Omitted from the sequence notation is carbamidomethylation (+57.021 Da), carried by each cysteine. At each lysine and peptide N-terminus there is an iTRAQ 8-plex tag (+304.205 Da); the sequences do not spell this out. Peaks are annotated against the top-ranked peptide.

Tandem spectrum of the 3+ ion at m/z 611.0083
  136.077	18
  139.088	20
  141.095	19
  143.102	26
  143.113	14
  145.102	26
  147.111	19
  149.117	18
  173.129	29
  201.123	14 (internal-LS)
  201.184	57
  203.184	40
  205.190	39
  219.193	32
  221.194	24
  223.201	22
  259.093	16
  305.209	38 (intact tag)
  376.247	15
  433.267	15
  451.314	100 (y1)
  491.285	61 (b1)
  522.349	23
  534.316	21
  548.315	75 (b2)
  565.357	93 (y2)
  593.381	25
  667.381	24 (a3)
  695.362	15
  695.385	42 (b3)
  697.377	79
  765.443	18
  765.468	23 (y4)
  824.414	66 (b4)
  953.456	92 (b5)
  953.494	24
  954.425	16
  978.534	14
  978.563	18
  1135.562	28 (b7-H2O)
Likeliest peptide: WGFEELSLNK
Probability: 0.99
Molecular formula: C71[13C]14H131N19[15N]2O23
Theoretical neutral mass: 1830.0137 Da
Precursor mass error: -5.8 ppm
Share of listed intensity explained: 48%
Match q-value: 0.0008
Taxon: Felis catus
Residues whose order the peaks leave open: S7-L8

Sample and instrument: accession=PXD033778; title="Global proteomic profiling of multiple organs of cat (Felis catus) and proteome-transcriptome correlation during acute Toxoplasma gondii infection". Sample species: Felis catus. The sample: time: 7 days post-infection. The digest was prepared with trypsin. Mass spectrometer: TripleTOF 5600.